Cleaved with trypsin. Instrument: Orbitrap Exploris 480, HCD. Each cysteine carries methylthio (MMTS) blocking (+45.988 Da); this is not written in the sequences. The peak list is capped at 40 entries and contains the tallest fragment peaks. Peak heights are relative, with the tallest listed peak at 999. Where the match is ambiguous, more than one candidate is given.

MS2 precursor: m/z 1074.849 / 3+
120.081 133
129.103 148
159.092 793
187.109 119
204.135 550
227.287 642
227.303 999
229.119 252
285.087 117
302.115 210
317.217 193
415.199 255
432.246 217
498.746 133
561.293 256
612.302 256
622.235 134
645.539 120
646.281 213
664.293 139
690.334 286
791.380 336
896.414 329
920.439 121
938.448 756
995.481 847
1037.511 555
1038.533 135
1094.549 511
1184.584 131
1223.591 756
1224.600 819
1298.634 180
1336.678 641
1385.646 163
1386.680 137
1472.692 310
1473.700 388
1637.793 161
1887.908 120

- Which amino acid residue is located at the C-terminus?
  Lysine, symbol K.

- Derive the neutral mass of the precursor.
  Mass (neutral) 3221.525 Da, computed as (m/z − 1.00728) × 3.

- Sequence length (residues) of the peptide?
  Residue count: 28.

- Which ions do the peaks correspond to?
  immonium F 120.081, y1-H2O 129.103, immonium W 159.092, b2 187.109, y2 204.135, VE internal 229.119, WD internal 302.115, y3 317.217, LWD internal 415.199, y4 432.246, y5 561.293, b11^2 612.302, y6 690.334, y7 791.380, b8 896.414, y8-H2O 920.439, y8 938.448, b9 995.481, y9 1037.511, b10 1094.549, y10 1184.584, b11 1223.591, b11 isotope 1224.600, y11 1298.634, b12 1336.678, y13 1472.692, y13 isotope 1473.700, b14 1637.793

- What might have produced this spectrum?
  1) SVTLHDENVVELWDLSSNFVFTEEDIGK (prob. 99%)

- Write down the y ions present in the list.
  y2, y3, y4, y5, y6, y7, y8, y9, y10, y11 and y13.